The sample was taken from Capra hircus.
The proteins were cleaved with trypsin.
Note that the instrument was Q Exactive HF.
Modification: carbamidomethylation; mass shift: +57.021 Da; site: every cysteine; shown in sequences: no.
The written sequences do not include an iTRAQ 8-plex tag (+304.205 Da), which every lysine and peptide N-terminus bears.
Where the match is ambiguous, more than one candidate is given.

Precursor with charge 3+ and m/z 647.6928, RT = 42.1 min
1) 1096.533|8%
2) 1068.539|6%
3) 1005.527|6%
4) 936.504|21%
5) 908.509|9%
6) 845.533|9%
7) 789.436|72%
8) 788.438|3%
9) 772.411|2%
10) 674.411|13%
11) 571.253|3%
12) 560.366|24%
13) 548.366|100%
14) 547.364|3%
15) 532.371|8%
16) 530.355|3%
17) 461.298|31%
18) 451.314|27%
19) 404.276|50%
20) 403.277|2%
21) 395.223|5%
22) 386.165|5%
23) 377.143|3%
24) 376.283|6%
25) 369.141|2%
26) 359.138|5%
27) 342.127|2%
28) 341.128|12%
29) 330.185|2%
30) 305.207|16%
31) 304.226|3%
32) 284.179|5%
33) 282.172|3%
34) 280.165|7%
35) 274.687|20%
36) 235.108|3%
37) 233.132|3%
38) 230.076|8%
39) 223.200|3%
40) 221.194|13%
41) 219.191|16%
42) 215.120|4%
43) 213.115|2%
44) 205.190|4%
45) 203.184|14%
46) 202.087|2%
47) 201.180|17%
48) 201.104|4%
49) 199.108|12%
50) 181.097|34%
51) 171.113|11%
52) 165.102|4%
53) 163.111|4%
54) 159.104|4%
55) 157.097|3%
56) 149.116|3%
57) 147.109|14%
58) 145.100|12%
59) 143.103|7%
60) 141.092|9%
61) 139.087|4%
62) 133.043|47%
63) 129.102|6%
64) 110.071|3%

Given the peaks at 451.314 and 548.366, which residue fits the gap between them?
That is a gap of 97.052, so it matches proline (P) (residue mass 97.053).

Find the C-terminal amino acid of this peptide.
Residue: lysine (K).

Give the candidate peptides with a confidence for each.
VGVNDFCPTVPK, probability 99%

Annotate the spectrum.
451.314 -> y1+ | 548.366 -> y2+ | 274.687 -> y2++ | 845.533 -> y5+ | 404.276 -> b1+ | 461.298 -> b2+ | 560.366 -> b3+ | 674.411 -> b4+ | 789.436 -> b5+ | 936.504 -> b6+ | 1096.533 -> b7+ | 530.355 -> y2-H2O+ | 772.411 -> b5-NH3+ | 376.283 -> a1+ | 532.371 -> a3+ | 908.509 -> a6+ | 1068.539 -> a7+ | 129.102 -> internal GV-CO | 157.097 -> internal GV | 230.076 -> internal ND | 341.128 -> internal CPT-H2O | 359.138 -> internal CPT | 377.143 -> internal NDF | 386.165 -> internal GVND | 395.223 -> internal PTVP | 133.043 -> imm. C(cam) | 305.207 -> intact tag